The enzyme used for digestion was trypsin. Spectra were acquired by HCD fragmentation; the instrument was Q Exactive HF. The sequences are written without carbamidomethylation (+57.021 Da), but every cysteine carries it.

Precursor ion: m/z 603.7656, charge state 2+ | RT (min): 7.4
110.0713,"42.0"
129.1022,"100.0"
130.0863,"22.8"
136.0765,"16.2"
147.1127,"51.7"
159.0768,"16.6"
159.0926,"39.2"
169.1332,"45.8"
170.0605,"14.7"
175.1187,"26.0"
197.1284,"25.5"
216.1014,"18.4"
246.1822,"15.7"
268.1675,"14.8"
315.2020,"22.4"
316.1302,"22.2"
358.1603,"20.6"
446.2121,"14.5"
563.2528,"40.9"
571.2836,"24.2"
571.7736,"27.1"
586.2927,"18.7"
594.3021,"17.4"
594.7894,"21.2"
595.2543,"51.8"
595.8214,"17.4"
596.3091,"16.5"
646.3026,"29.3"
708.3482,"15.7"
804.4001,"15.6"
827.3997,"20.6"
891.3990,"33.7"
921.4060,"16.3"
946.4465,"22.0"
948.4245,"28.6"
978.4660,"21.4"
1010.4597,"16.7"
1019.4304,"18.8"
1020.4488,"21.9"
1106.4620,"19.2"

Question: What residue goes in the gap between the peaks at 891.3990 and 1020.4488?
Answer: The spacing of 129.0498 matches glutamate (E), whose residue mass is 129.0426.

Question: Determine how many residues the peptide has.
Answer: Residue count: 9.

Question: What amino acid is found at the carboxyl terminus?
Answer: The residue is lysine (K).

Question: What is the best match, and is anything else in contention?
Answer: WEYM(+15.99)HEPAK
How sure: 98%

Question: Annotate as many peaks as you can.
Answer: 110.0713 imm(H), 129.1022 y1-H2O, 130.0863 y1-NH3, 136.0765 imm(Y), 147.1127 y1, 159.0926 imm(W), 315.2020 y3, 316.1302 b2, 446.2121 y7^2, 595.2543 precursor-NH3^2, 891.3990 y7, 1020.4488 y8

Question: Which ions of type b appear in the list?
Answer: b2.

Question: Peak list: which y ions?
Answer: y1, y3, y7 and y8.